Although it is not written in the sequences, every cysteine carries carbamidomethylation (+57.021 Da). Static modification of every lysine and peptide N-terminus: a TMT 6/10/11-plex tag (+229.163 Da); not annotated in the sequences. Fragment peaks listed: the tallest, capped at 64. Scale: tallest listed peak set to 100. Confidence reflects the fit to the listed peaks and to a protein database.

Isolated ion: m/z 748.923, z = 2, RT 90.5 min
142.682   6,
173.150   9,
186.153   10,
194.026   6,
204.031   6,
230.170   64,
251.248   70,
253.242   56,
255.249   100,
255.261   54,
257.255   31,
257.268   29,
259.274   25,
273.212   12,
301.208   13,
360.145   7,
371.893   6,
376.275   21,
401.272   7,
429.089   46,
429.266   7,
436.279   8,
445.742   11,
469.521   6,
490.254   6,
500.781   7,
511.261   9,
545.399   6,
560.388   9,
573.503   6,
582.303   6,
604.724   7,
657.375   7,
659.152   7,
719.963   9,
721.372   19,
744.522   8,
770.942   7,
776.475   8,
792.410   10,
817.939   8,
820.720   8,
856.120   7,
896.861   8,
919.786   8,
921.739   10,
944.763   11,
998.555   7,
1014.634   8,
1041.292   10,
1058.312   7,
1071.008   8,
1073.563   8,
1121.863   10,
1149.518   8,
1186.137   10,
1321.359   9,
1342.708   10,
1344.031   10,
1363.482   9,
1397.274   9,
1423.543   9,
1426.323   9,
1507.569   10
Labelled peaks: 230.170 (intact tag), 376.275 (y1), 721.372 (b4), 301.208 (b1), 273.212 (a1), 792.410 (b5), 776.475 (y5), 401.272 (a2), 429.266 (b2)
First choice: AQYEAITDK
Probability correct: 90%
Mods: only the fixed ones
Formula: C61[13C]8H111N13[15N]2O21
Monoisotopic mass: 1495.8288 Da
Bond coverage: 5 of 8
Observed mass: 1495.831 Da
Residues the ladder does not order: Y3-E4, I6-D8

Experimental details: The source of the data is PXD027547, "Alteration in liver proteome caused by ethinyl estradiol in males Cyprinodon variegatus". Taxonomy: Cyprinodon variegatus. Sample conditions: run type: fraction series; material: liver; sex: male; TMT mix: 5 ethinyl estradiol 100 ng/L pools and 5 solvent control (DMSO) pools; time: 7 days exposure. The peptides result from digestion with trypsin. The data come from LTQ Orbitrap Elite.